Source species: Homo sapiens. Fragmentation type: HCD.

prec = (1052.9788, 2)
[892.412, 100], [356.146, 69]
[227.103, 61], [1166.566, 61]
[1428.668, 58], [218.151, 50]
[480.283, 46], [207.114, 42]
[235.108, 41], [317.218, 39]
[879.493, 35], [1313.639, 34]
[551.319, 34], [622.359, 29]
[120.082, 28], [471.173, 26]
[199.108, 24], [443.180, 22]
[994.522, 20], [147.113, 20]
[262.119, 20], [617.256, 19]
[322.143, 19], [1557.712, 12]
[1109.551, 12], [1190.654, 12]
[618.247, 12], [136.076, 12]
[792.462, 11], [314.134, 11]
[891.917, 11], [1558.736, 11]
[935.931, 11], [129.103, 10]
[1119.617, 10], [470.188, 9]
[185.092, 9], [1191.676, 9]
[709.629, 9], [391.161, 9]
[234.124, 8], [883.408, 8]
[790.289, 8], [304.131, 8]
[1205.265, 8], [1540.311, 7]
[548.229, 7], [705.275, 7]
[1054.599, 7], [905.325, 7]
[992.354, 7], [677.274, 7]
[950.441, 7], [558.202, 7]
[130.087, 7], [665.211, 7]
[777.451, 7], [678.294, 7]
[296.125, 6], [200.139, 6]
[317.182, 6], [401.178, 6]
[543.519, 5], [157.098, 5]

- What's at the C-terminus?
  K = lysine.

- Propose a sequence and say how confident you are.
  SFSPEEN[Deamidated]FGDDSGLAAYVAK 99%

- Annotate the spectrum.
  120.08 -> imm(F), 129.10 -> y1-H2O, 130.09 -> y1-NH3, 136.08 -> imm(Y), 147.11 -> y1, 157.10 -> int SP-CO, 185.09 -> int SP, 199.11 -> int PE-CO, 200.14 -> y2-H2O, 207.11 -> a2, 218.15 -> y2, 227.10 -> int PE, 235.11 -> b2, 296.13 -> int SPE-H2O, 304.13 -> b3-H2O, 314.13 -> int SPE, 317.22 -> y3, 322.14 -> b3, 356.15 -> int PEE, 401.18 -> b4-H2O, 443.18 -> int SPEE, 471.17 -> int PEEN[Deamidated], 480.28 -> y4, 548.23 -> b5, 551.32 -> y5, 622.36 -> y6, 677.27 -> b6, 792.46 -> y8, 879.49 -> y9, 883.41 -> y17-H2O++, 892.41 -> y17++, 935.93 -> y18++, 994.52 -> y10, 1109.55 -> y11, 1166.57 -> y12, 1313.64 -> y13, 1428.67 -> y14, 1557.71 -> y15

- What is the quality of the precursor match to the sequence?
  Using the theoretical m/z of 1052.9709, one obtains an error of +7.5 ppm.

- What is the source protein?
  2-Hydroxyacid oxidase 1 (HAO1, Q9UJM8), residues 192 to 211.

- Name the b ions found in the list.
  b2, b3, b5 and b6.